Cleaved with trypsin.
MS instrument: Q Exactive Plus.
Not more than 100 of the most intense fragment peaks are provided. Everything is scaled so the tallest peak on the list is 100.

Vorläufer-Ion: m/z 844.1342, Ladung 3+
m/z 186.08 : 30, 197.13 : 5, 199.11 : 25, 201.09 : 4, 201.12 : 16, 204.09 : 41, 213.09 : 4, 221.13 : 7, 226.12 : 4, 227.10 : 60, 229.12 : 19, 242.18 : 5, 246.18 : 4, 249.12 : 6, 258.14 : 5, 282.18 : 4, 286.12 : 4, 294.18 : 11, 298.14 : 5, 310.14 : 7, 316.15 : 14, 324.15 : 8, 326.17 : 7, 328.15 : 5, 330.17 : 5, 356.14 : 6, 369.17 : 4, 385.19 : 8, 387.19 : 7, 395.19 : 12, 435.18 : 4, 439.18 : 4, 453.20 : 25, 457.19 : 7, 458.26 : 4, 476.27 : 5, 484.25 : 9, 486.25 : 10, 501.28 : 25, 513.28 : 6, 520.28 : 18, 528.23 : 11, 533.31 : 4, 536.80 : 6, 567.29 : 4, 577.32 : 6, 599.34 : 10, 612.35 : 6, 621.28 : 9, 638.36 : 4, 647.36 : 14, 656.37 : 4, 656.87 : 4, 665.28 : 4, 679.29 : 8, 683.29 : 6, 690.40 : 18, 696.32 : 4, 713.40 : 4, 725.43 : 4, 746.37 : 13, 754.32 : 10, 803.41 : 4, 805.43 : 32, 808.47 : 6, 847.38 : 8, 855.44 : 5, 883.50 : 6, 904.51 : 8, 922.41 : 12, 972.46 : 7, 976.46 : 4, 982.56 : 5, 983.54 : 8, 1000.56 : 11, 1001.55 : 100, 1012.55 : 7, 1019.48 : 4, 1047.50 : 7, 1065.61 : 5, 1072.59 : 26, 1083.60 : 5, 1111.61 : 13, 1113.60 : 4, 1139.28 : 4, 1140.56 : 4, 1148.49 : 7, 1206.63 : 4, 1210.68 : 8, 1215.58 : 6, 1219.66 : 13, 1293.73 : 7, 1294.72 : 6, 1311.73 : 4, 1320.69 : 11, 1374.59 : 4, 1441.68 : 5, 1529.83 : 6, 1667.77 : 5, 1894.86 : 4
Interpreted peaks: 246.18 -> y2, 476.27 -> y4, 577.32 -> y5, 690.40 -> y6, 805.43 -> y7, 1001.55 -> y9, 501.28 -> y9 2+, 1072.59 -> y10, 536.80 -> y10 2+, 1219.66 -> y11, 1320.69 -> y12, 229.12 -> b2, 330.17 -> b3, 387.19 -> b4, 486.25 -> b5, 599.34 -> b6, 1012.55 -> b10, 1111.61 -> b11, 1210.68 -> b12, 1311.73 -> b13, 656.37 -> b13 2+, 1529.83 -> b15, 458.26 -> y4-H2O, 983.54 -> y9-H2O, 369.17 -> b4-H2O, 1293.73 -> b13-H2O, 1294.72 -> b13-NH3, 647.36 -> b13-H2O 2+, 201.12 -> a2, 197.13 -> int. PV, 221.13 -> int. TF-CO, 242.18 -> int. LK, 249.12 -> int. TF, 258.14 -> int. TGV, 286.12 -> int. PGM, 385.19 -> int. PGMV, 656.87 -> b13 2+ isotope
Candidate: VETGVLKPGMVVTFAPVN[Deamidated]LTTEVK (almost certain)
Modified residues: deamidation on N18; Formula: C115H192N26O35S; Monoisotopic mass: 2529.3764 Da; Error: +1.7 ppm; Intensity explained: 45%; Cleavages seen: 16 of 23; Order not shown by the fragments: V1-E2, K7-M10, P16-V17, T21-E22, V23-K24